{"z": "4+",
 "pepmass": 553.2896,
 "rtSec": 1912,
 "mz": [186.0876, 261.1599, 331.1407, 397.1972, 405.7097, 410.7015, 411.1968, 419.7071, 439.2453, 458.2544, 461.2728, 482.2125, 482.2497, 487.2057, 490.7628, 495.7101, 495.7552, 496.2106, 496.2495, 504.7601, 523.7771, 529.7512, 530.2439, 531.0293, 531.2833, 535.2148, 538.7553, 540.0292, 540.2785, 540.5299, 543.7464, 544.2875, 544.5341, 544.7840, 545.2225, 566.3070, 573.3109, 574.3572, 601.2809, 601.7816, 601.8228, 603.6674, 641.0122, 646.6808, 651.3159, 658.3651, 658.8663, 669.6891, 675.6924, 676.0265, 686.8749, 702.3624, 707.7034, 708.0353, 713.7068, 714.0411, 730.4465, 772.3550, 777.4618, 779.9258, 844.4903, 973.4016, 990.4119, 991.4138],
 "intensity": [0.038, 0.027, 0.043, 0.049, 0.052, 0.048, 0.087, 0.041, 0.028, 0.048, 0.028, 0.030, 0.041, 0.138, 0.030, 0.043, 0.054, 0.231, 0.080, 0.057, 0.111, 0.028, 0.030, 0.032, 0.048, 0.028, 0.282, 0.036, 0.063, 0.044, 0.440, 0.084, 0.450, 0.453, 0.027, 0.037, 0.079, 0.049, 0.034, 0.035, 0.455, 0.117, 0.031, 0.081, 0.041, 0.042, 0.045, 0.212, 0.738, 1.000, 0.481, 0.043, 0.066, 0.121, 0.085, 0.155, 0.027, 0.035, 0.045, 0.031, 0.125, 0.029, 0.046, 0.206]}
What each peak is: 676.03 (y19^3+ isotope); 675.69 (y19^3+); 686.87 (y13^2+); 601.82 (y11^2+); 714.04 (y20^3+ isotope); 603.67 (y17^3+); 523.78 (y9^2+); 411.20 (b8-17^2+); 713.71 (y20^3+); 646.68 (y18^3+); 496.25 (b10-17^2+); 573.31 (y10^2+); 504.76 (b10^2+); 495.76 (b10-18^2+); 458.25 (y8^2+); 410.70 (b8-18^2+); 658.87 (y12^2+ isotope); 658.37 (y12^2+); 419.71 (b8^2+); 186.09 (b2); 779.93 (y15^2+); 439.25 (y12^3+)
Proposed peptide: ANSELHSVGLGVMNLHGYLAK
Match probability: 99%
Also possible: none found
Modified residues: none
Precursor mass error: -0.9 ppm
Backbone bonds with an ion: 11 of 20
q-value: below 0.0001
Neutral mass: 2209.129 Da
Stretches of unproven order: L5-H6, S7-V8, N14-K21

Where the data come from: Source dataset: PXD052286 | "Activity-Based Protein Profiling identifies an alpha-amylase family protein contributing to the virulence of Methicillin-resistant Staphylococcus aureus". The sample analysed here came from Staphylococcus aureus. Sample details: strain: USA300 JE2; material: cells; medium: tryptic soy agar with 100 mM MgCl2; time: 24 h growth; extract: streptavidin enrichment of probe-labelled proteins. The protease here was trypsin. Precursors were fragmented using CID; instrument: LTQ Orbitrap.